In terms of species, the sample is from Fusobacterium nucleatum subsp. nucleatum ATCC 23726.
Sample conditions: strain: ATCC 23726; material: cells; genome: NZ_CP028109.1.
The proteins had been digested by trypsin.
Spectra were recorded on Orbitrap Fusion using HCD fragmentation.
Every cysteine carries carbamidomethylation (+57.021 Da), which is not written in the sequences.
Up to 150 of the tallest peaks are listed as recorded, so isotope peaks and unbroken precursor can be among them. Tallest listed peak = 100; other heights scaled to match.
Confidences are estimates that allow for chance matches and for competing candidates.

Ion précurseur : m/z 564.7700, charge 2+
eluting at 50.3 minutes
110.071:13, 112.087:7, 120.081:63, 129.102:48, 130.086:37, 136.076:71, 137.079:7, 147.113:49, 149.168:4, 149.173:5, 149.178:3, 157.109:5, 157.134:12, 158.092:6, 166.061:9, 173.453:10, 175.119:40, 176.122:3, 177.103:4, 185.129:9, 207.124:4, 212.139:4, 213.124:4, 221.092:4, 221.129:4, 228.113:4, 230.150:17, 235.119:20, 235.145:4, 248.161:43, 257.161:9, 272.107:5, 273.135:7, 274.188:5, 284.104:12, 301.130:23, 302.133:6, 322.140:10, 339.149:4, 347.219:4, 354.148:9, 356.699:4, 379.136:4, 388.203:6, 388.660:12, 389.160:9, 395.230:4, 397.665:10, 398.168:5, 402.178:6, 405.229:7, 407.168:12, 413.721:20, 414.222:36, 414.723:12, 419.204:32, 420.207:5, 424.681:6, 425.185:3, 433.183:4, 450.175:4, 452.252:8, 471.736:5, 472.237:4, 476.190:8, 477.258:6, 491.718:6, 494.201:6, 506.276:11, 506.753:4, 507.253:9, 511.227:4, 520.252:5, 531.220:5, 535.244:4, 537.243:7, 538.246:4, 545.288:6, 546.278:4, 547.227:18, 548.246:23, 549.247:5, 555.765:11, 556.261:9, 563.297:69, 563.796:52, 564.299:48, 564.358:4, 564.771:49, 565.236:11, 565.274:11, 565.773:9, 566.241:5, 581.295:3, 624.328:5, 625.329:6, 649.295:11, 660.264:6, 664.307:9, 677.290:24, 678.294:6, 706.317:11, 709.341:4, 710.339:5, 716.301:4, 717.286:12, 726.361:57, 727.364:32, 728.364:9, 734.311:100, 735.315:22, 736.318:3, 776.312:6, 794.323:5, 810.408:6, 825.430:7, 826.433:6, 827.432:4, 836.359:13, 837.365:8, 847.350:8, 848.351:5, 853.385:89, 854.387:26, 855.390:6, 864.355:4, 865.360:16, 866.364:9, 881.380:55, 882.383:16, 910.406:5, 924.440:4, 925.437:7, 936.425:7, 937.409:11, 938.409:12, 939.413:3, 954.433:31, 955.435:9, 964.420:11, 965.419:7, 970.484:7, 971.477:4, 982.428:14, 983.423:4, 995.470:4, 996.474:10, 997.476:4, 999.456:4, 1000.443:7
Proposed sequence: RFDEEGFTK [99%]
Mods: none | Monoisotopic mass: 1127.5247 Da | Precursor error: +0.6 ppm | Intensity explained: 46% | Protein's organism: Fusobacterium nucleatum | Neutral mass: 1127.525 Da
Assignments: 734.31 b_6 | 853.39 a_7 | 120.08 imm. F | 881.38 b_7 | 564.77 p²⁺ | 147.11 y_1 | 129.10 y_1-H2O | 248.16 y_2 | 130.09 y_1-NH3 | 419.20 b_3 | 954.43 a_8 | 854.39 a_7 13C | 677.29 b_5 | 548.25 b_4 | 735.32 b_6 13C | 230.15 y_2-H2O | 882.38 b_7 13C | 982.43 b_8 | 717.29 b_6-NH3 | 964.42 b_8-H2O | 565.27 p²⁺ 13C | 649.30 a_5 | 555.77 p-H2O²⁺ | 706.32 a_6 | 565.77 p²⁺ 13C2 | 955.44 a_8 13C | 452.25 y_4 | 112.09 imm. R-NH3 | 965.42 b_8-H2O 13C | 402.18 b_3-NH3 | 855.39 a_7 13C2 | 660.26 b_5-NH3 | 491.72 b_8²⁺ | 678.29 b_5 13C | 710.34 y_6 | 549.25 b_4 13C | 520.25 a_4 | 420.21 b_3 13C | 531.22 b_4-NH3 | 395.23 y_3 | 864.36 b_7-NH3 | 339.15 b_5²⁺ | 983.42 b_8 13C | 716.30 b_6-H2O | 581.30 y_5 | 736.32 b_6 13C2